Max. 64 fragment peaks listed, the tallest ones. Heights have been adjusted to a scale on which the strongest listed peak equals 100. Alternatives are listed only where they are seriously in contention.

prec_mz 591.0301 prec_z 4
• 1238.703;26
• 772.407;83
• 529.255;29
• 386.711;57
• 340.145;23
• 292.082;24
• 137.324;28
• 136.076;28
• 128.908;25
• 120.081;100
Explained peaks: immonium F 120.081; b3-18 340.145; y6(2+) 386.711; int. PFFH 529.255; y6 772.407
Plausible peptides:
1. ELDLFSMHEEGPGFPFFHPK - 60%
Precursor neutral mass: 2360.091 Da

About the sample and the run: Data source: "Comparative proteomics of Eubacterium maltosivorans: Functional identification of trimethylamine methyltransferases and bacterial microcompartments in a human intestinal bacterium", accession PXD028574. Sample origin: Eubacterium maltosivorans. Conditions of this sample: material: cells; medium: basal medium with 2.5 g/L peptone and 2.5 g/L yeast extract; time: late exponential phase. Protein digestion was performed with trypsin. Peptides were fragmented with HCD and the spectra were recorded on Orbitrap Exploris 480.